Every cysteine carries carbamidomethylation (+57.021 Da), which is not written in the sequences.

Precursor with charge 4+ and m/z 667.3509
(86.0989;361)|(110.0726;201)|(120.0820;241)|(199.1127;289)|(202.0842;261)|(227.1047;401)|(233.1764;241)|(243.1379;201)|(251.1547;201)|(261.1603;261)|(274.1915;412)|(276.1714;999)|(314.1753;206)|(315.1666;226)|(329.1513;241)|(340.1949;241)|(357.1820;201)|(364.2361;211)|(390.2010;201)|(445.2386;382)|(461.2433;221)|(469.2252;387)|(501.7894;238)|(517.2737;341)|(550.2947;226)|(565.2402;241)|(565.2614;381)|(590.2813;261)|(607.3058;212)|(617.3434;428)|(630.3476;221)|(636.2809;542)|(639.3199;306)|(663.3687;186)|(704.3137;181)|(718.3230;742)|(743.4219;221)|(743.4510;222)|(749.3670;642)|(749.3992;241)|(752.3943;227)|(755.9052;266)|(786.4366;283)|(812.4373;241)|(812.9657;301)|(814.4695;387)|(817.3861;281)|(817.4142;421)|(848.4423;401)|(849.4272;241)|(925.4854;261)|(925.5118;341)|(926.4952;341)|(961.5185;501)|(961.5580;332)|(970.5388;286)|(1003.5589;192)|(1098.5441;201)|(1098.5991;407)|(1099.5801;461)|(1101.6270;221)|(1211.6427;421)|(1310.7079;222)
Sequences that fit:
- FIEAEQVPELEAVLHLVIASSDTR	99%
Molecular formula: C119H192N30O39 | Cleavages seen: 12 of 23 | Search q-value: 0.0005 | From protein: Proteasome adapter and scaffold protein ECM29 (ECPAS, Q5VYK3) | Position in protein: 250-273 | Species: Homo sapiens | Residues the ladder does not order: F1-I2, Q6-V7, P8-L10, E11-L14, I18-A19, S20-D22, T23-R24
Peak annotations: Imm-L/I = 86.0989, Imm-H = 110.0726, Imm-F = 120.0820, b2 = 261.1603, y2 = 276.1714, internal LHL = 364.2361, b3 = 390.2010, b4 = 461.2433, y5 = 565.2614, b5 = 590.2813, y17+++ = 617.3434, y7 = 749.3670, y14++ = 755.9052, b7 = 817.4142, y8 = 848.4423, y17++ = 925.5118, y9 = 961.5185, y10 = 1098.5991

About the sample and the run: The biological material was derived from Homo sapiens. Conditions of this sample: strain: 201B7 induced pluripotent stem cell line (passage 32); material: cell lysate tryptic digest. The protein sample was treated with trypsin for digestion. Measurements were performed with TripleTOF 5600 as the instrument.